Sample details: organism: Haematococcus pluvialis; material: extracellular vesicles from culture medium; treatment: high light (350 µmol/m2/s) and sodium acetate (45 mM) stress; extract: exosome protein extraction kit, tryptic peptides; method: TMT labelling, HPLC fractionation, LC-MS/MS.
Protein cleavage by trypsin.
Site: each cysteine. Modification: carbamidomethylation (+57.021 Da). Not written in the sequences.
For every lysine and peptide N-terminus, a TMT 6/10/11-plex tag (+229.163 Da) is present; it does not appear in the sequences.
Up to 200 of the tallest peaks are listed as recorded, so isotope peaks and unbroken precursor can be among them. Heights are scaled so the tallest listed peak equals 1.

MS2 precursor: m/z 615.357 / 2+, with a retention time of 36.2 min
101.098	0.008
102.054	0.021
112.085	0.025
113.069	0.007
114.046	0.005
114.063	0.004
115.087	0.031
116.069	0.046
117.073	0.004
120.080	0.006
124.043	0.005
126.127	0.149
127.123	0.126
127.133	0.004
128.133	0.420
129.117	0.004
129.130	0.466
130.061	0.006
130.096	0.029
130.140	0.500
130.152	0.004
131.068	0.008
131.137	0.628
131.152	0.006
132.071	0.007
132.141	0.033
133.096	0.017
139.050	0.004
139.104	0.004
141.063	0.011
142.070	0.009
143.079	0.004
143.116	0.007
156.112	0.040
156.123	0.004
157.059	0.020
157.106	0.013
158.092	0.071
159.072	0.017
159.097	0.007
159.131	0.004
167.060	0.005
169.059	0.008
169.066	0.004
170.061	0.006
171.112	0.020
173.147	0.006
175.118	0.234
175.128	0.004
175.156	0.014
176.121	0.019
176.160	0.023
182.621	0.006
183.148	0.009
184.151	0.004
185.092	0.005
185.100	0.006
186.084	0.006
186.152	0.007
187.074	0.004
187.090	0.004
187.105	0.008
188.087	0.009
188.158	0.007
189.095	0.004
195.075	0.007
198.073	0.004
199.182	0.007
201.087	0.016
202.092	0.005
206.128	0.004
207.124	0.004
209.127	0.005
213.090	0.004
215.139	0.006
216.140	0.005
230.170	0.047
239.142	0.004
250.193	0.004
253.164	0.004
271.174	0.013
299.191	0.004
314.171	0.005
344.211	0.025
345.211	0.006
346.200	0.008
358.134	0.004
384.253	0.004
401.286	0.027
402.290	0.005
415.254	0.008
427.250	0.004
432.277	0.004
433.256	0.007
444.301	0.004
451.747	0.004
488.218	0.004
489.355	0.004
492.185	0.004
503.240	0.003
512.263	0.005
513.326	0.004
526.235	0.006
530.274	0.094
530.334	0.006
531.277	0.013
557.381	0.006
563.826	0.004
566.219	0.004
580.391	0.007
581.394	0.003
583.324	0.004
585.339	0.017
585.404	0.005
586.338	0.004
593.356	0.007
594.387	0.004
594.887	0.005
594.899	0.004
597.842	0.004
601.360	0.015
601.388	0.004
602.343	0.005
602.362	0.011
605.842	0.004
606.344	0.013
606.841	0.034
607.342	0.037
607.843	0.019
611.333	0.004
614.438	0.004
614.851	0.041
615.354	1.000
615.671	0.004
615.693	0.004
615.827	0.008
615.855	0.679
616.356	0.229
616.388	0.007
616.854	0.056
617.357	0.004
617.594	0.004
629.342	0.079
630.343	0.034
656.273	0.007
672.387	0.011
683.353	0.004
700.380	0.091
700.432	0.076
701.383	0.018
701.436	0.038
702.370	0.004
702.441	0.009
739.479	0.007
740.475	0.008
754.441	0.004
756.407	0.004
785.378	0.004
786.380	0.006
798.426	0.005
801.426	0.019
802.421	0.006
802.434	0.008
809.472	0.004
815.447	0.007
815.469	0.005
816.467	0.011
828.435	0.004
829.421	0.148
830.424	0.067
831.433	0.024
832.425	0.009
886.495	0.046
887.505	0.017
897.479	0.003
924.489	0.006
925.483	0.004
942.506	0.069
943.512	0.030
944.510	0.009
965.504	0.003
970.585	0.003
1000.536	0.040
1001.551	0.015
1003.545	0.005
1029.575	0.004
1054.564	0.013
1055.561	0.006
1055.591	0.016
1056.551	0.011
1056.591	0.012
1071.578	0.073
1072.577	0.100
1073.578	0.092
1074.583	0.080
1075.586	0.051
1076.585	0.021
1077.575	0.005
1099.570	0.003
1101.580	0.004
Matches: {"NADVAEILR": "99%"}
Formula: C50[13C]4H93N14[15N]O17
Bond coverage: 7 of 8
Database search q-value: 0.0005
Neutral mass: 1228.699 Da
Order not shown by the fragments: A2-D3
Annotation:
- imm. E, 102.054
- imm. R-NH3, 112.085
- reporter, 126.127
- reporter, 127.123
- reporter, 127.133
- reporter, 128.133
- reporter, 129.130
- reporter, 130.140
- reporter, 131.137
- reporter, 131.152
- reporter iso1, 132.141
- int VA-CO, 143.116
- y1-H2O+, 157.106
- y1-NH3+, 158.092
- y1-NH3+ iso1, 159.097
- int VA, 171.112
- y1+, 175.118
- y1+ iso1, 176.121
- int AE, 201.087
- int AE iso1, 202.092
- whole tag, 230.170
- y2-NH3+, 271.174
- int AEI, 314.171
- b1+, 344.211
- b1+ iso1, 345.211
- y3+, 401.286
- y3+ iso1, 402.290
- int AEIL, 427.250
- b3-H2O+, 512.263
- b3+, 530.274
- b3+ iso1, 531.277
- y5+, 601.360
- y5+ iso1, 602.362
- parent-H2O++, 606.344
- parent-NH3++, 606.841
- parent-NH3++ iso1, 607.342
- parent-NH3++ iso2, 607.843
- b4-H2O+, 611.333
- parent++, 615.354
- b4+, 629.342
- b4+ iso1, 630.343
- a5+, 672.387
- b5-NH3+, 683.353
- b5+, 700.380
- y6+, 700.432
- b5+ iso1, 701.383
- y6+ iso1, 701.436
- y6+ iso2, 702.441
- y7-NH3+, 798.426
- a6+, 801.426
- a6+ iso1, 802.434
- b6+, 829.421
- b6+ iso1, 830.424
- b6+ iso2, 831.433
- y8+, 886.495
- y8+ iso1, 887.505
- b7-H2O+, 924.489
- b7+, 942.506
- b7+ iso1, 943.512
- b7+ iso2, 944.510
- b8+, 1055.591
- b8+ iso1, 1056.591